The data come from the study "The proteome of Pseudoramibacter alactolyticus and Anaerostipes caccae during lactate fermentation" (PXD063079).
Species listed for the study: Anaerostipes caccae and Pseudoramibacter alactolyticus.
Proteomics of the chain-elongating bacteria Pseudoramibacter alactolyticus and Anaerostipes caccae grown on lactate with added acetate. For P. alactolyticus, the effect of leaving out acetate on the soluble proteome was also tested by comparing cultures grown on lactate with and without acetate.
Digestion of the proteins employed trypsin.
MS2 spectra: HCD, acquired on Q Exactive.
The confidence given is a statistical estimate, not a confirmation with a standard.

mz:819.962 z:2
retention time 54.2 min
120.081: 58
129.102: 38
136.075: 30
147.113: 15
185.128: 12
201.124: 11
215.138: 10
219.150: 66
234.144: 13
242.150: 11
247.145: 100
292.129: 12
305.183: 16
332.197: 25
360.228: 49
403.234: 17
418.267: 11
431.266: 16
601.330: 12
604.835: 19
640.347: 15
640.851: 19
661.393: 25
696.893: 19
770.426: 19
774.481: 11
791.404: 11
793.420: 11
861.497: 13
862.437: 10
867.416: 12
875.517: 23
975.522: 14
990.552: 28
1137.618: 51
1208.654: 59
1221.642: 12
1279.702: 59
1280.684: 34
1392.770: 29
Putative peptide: VFLAAFDTIKDIASK - 0.99
Mods: none; Chemical formula: C77H123N17O22; Explained intensity: 82%; Bond coverage: 13 of 14; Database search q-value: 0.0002; Measured neutral mass: 1637.909 Da; Stretches of unproven order: K10-D11
Peak identities: 120.081 immonium F, 129.102 y1-H2O+, 147.113 y1+, 185.128 internal-LA, 215.138 internal-TI, 219.150 a2+, 234.144 y2+, 247.145 b2+, 305.183 y3+, 332.197 internal-FLA, 360.228 b3+, 403.234 internal-FLAA, 418.267 y4+, 431.266 b4+, 604.835 y11++, 640.347 y12++, 640.851 y12++ 13C, 661.393 y6+, 696.893 y13++, 770.426 y14++, 774.481 y7+, 875.517 y8+, 990.552 y9+, 1137.618 y10+, 1208.654 y11+, 1221.642 b11+, 1279.702 y12+, 1392.770 y13+